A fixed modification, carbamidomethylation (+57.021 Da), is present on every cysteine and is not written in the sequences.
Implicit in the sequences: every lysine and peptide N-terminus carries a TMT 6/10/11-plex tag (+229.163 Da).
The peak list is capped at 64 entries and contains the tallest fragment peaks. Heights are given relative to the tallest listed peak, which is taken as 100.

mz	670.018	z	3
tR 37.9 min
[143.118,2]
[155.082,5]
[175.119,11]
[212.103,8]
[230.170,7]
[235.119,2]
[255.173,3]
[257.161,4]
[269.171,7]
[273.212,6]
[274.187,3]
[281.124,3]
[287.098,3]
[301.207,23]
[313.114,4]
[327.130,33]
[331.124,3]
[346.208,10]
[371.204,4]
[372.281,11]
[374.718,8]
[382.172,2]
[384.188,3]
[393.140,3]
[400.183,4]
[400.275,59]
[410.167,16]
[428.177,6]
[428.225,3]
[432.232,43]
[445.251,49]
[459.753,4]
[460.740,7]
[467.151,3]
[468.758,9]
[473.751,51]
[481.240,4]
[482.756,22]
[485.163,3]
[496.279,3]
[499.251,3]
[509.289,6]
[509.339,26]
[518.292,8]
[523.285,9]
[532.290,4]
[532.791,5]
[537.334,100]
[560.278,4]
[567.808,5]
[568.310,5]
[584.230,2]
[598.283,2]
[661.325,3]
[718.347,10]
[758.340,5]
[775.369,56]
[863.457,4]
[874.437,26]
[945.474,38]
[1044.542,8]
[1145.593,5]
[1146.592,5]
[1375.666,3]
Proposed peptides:
1. AVHPGGDTVAVGGTDGNVR (confidence 99%)
Modified residues: only the fixed ones; Matched intensity: 88%; Bond coverage: 16 of 18; Specificity: one end was not made by the enzyme
Identified fragments:
155.082: int PG
175.119: y1
212.103: int PGG
230.170: tag ion
235.119: int HP
257.161: y2-NH3
269.171: b3++
273.212: a1
274.187: y2
287.098: int DGN
301.207: b1
327.130: int PGGD
331.124: int GGDT
346.208: b5++
371.204: y3-NH3
372.281: a2
374.718: b6++
400.275: b2
428.177: int PGGDT
428.225: y4-NH3
432.232: b7++
445.251: y4
473.751: b8-H2O++
482.756: b8++
509.339: a3
523.285: b9-H2O++
532.290: b9++
532.791: b9++ M+1
537.334: b3
560.278: y5
567.808: b10++
568.310: b10++ M+1
661.325: y6
718.347: y7
758.340: y8-NH3
775.369: y8
863.457: b7
874.437: y9
945.474: y10
1044.542: y11
1145.593: y12
1146.592: y12 M+1

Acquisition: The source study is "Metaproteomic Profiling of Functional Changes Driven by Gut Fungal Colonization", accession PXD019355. The sample derives from Mus musculus. The sample: material: jejunal tissue. Digestion of the proteins employed trypsin. The mass spectrometer used was Orbitrap Fusion Lumos, with HCD as the fragmentation method.